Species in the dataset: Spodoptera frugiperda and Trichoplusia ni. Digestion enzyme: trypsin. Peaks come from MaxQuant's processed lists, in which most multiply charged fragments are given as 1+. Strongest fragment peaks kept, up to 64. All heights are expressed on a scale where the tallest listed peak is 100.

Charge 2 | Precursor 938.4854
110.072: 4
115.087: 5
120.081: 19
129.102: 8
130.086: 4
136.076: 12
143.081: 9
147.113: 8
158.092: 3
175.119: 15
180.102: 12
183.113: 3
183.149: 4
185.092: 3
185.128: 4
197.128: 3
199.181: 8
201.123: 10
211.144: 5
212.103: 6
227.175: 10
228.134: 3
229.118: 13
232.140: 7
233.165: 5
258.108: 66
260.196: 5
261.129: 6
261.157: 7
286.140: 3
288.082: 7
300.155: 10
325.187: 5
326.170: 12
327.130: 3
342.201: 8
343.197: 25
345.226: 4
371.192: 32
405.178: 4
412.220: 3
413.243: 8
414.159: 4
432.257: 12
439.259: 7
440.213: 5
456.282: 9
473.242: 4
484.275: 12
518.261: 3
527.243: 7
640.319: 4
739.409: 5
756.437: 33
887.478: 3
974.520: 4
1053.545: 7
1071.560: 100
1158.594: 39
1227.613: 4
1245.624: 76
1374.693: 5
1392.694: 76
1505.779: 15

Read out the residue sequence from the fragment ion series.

The 2+ precursor at m/z 938.4854 corresponds to a neutral mass of 1874.956 Da.

y ions in order from the C-terminus, measured from water plus a proton (19.018):
y1 175.119: +156.101 = R
y2 232.140: +57.021 = G
y3 345.226: +113.086 = L/I
y4 432.257: +87.031 = S
y(n) 756.437: +324.180 = a gap (residues unknown)
y(n) 887.478: +131.041 = M
y(n) 1071.560: +184.082 = perhaps P + S (order unknown)
y(n) 1158.594: +87.034 = S
y(n) 1245.624: +87.030 = S
y(n) 1392.694: +147.070 = F
y(n) 1505.779: +113.085 = L/I
Beyond the last y ion, up to the whole peptide (MH+): 370.18 = a gap (residues unknown)

b ions: N-terminus first, starting mass one proton (1.007):
b2 143.081: +142.074 = a mass that would fit A + A
b3 258.108: +115.027 = D
b4 371.192: +113.084 = L/I
b5 484.275: +113.083 = L/I

Together the steps give [142.074 Da]DLLFSS[184.082 Da]M[324.180 Da]SLGR, with each open stretch written as its mass. Mass does not tell L from I, so L stands for either.

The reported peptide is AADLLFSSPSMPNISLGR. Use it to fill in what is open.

142.074: AA, 142.074 by calculation
184.082: PS, 184.085 by calculation
324.180: PNI, 324.180 by calculation
Calculated mass 1874.956 Da; observed 1874.956 Da.

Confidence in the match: 99%
Identified fragments: 115.09 = a(2)+ | 120.08 = imm. F | 143.08 = b(2)+ | 158.09 = y(1)-NH3+ | 175.12 = y(1)+ | 183.11 = IS-H2O internal | 185.09 = SP internal | 199.18 = LL-CO internal | 201.12 = IS internal | 212.10 = PN internal | 227.18 = LL internal | 228.13 = NI internal | 229.12 = DL internal | 232.14 = y(2)+ | 258.11 = b(3)+ | 300.16 = ADL internal | 325.19 = PNI internal | 342.20 = DLL internal | 343.20 = a(4)+ | 345.23 = y(3)+ | 371.19 = b(4)+ | 412.22 = PNIS internal | 413.24 = ADLL internal | 432.26 = y(4)+ | 456.28 = a(5)+ | 484.28 = b(5)+ | 739.41 = y(7)-NH3+ | 756.44 = y(7)+ | 887.48 = y(8)+ | 1053.55 = y(10)-H2O+ | 1071.56 = y(10)+ | 1158.59 = y(11)+ | 1227.61 = y(12)-H2O+ | 1245.62 = y(12)+ | 1374.69 = y(13)-H2O+ | 1392.69 = y(13)+ | 1505.78 = y(14)+